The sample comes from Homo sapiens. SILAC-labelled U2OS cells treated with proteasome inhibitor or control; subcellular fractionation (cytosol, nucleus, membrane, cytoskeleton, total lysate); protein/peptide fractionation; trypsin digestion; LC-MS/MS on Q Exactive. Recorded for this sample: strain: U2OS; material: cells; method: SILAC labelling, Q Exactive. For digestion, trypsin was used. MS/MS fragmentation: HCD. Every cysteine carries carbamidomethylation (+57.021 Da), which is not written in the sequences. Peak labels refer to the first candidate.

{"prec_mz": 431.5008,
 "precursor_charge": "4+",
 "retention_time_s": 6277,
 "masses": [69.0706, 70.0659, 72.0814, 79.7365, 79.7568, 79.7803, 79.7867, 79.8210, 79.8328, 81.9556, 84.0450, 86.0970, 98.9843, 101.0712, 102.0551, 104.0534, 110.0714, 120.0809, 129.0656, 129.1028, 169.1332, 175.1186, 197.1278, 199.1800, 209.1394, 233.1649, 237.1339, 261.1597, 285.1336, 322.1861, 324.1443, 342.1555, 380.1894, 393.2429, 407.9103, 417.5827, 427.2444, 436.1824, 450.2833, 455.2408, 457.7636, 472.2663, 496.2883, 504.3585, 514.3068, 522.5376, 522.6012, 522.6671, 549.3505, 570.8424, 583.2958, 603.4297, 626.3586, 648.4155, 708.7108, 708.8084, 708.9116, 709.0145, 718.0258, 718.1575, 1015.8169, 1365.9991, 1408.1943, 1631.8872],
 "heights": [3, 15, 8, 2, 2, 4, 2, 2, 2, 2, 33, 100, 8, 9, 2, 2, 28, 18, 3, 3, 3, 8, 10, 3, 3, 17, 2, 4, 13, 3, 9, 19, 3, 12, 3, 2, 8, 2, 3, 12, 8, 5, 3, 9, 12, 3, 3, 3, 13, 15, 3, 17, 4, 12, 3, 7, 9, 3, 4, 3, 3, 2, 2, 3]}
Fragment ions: y1 +R 175.1186 | y2 +F 322.1861 | y3 +K 450.2833 | y4 +V 549.3505 | y5 +V 648.4155 | y6^2 +H 393.2429 | y7^2 +E 457.7636 | y8^2 +L 514.3068 | y9^2 +I 570.8424 | b2 +HF 285.1336 | b3 +G 342.1555 | b4 +L 455.2408 | b5 +Q 583.2958 | y10-17^2 626.3586 | b3-18 324.1443 | precursor-17^4 427.2444 | internal-HV-28 209.1394 | internal-HV 237.1339 | internal-LEH 380.1894 | imm V 72.0814 | imm E-18 84.0450 | imm L/I 86.0970 | imm Q 101.0712 | imm E 102.0551 | imm H 110.0714 | imm F 120.0809
Peptide call: HFGLQILEHVVKFR (confidence 0.99)
Mods: none
Molecular formula: C82H127N23O18
Calculated mass: 1721.9729 Da
Precursor mass error: +0.7 ppm
Protein match: Exportin-5 (XPO5, Q9HAV4)
Protein positions: 65-78
Species: Homo sapiens
Precursor neutral mass: 1721.974 Da